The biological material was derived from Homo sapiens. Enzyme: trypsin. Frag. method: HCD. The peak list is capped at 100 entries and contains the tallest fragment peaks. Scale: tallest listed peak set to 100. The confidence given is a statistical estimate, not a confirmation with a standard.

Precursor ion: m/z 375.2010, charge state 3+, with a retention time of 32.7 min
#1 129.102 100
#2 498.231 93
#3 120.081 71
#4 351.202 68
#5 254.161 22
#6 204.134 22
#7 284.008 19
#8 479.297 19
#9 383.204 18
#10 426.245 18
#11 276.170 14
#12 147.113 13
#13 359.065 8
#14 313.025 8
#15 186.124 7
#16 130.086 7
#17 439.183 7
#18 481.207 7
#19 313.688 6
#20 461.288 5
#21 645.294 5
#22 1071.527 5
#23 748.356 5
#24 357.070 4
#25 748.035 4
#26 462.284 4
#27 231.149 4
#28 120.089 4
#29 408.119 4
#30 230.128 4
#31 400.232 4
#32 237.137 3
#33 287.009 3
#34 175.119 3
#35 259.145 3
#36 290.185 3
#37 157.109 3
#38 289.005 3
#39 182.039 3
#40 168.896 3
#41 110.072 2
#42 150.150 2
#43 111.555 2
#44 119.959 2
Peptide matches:
1) RPEDFKFGK (99%)
Mods: none | Backbone bonds with an ion: 7 of 8 | Observed mass: 1122.581 Da | Stretches of unproven order: R1-P2
Peak annotations: 120.081 imm. F, 129.102 y1-H2O, 130.086 y1-NH3, 147.113 y1, 186.124 y2-H2O, 204.134 y2, 237.137 b2-NH3, 254.161 b2, 276.170 internal FK, 313.688 y5(2+), 351.202 y3, 383.204 b3, 461.288 y4-H2O, 479.297 y4, 481.207 b4-NH3, 498.231 b4, 645.294 b5